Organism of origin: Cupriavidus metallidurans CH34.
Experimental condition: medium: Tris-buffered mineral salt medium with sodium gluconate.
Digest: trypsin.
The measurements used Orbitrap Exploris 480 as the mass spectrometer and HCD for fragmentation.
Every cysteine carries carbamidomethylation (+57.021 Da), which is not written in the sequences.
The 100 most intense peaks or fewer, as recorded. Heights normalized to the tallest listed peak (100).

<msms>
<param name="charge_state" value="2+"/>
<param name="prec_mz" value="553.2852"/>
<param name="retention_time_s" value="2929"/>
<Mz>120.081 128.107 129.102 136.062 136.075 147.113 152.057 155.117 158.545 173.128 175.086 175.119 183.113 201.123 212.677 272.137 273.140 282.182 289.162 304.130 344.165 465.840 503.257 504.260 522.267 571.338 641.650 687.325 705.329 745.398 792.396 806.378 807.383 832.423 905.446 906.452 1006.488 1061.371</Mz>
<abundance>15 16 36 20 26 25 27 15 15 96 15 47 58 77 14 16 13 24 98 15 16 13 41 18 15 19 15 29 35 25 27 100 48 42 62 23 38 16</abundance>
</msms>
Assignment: VTVTW[Oxidation]VDNR
Estimated confidence: good, 90%
Modified residues: oxidation on W5 | Chemical formula: C48H76N14O16 | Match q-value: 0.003 | From protein: Sulfur oxidation protein (SoxZ) (soxZ, Q1LHT2) | Species: Cupriavidus metallidurans | Precursor neutral mass: 1104.556 Da
Annotation: 173.128 a2 | 175.119 y1 | 183.113 b2-18 | 201.123 b2 | 272.137 y2-17 | 282.182 b3-18 | 289.162 y2 | 304.130 int. TW[Oxidation] | 344.165 y5-18(2+) | 503.257 y4 | 504.260 y4+i | 687.325 y5-18 | 705.329 y5 | 806.378 y6 | 807.383 y6+i | 905.446 y7 | 906.452 y7+i | 1006.488 y8